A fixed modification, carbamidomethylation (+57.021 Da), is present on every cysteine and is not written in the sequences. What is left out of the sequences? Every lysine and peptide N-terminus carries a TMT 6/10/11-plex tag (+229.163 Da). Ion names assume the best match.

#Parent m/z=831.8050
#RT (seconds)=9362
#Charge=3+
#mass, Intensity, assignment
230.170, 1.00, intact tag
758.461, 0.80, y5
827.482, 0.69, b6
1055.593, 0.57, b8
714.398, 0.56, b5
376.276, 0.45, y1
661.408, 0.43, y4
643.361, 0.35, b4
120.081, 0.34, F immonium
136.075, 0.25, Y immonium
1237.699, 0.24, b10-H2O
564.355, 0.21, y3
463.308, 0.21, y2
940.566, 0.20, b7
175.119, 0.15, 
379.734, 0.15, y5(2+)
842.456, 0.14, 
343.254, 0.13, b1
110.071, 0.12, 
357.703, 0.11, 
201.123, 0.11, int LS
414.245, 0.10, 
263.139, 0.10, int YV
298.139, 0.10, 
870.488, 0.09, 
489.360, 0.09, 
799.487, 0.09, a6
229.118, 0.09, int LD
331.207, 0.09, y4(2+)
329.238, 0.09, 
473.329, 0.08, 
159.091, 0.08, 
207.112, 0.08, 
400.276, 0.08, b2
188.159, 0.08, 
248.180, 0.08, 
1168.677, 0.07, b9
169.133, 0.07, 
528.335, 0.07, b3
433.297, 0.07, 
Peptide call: LGQDALLDLSFAYVPPTSK
Probability: 99%
Mods: only the fixed ones
Chemical formula: C110[13C]8H187N23[15N]2O33
Theoretical neutral mass: 2492.3932 Da
Cleavages seen: 14 of 18
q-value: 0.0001
Order taken from the database: S10-V14

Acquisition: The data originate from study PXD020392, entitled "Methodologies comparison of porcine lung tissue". Sample species: Sus scrofa domesticus. Sample conditions: material: lung tissue; tmt mix: control and hydrogen sulfide inhalation lung samples; fraction: fraction 4. The proteins underwent trypsin digestion. Recorded with HCD fragmentation (instrument: Orbitrap Fusion Lumos).